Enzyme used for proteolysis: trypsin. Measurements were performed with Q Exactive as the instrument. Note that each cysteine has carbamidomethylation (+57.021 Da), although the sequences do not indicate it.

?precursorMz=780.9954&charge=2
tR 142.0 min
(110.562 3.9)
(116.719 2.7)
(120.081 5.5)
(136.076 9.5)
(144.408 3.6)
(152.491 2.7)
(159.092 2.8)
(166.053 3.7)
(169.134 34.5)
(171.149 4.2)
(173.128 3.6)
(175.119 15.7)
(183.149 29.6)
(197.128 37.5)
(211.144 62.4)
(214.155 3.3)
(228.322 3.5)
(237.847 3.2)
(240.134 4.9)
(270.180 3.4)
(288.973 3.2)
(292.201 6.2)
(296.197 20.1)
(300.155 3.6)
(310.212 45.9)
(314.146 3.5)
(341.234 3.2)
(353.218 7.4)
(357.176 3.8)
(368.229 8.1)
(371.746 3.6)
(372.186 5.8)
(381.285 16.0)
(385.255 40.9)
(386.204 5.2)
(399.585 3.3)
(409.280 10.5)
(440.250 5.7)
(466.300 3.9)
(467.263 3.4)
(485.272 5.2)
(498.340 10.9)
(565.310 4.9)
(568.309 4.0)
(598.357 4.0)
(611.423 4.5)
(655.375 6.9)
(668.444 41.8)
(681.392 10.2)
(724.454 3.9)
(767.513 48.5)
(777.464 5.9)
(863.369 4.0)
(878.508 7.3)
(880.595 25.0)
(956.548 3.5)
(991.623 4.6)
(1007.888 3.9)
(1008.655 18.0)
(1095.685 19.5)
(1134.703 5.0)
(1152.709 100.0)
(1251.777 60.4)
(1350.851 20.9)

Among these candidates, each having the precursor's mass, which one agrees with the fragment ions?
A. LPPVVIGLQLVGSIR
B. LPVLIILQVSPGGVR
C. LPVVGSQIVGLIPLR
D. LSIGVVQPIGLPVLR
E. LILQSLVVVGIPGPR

Answer: C
The number of matched b and y ions is 4 for A, 6 for B, 18 for C, 3 for D and 4 for E.

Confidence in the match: 99%
Marked peaks: 175.12 y1; 385.26 y3; 498.34 y4; 611.42 y5; 668.44 y6; 767.51 y7; 880.60 y8; 1008.66 y9; 1095.69 y10; 1152.71 y11; 1251.78 y12; 1350.85 y13; 724.45 y14^2; 211.14 b2; 310.21 b3; 409.28 b4; 466.30 b5; 681.39 b7; 368.23 y3-NH3; 991.62 y9-NH3; 1134.70 y11-H2O; 292.20 b3-H2O; 183.15 a2; 381.29 a4; 169.13 internal PV-CO; 197.13 internal PV; 270.18 internal IVG; 296.20 internal PVV; 353.22 internal PVVG; 372.19 internal VGSQ; 386.20 internal GSQI; 440.25 internal PVVGS; 568.31 internal PVVGSQ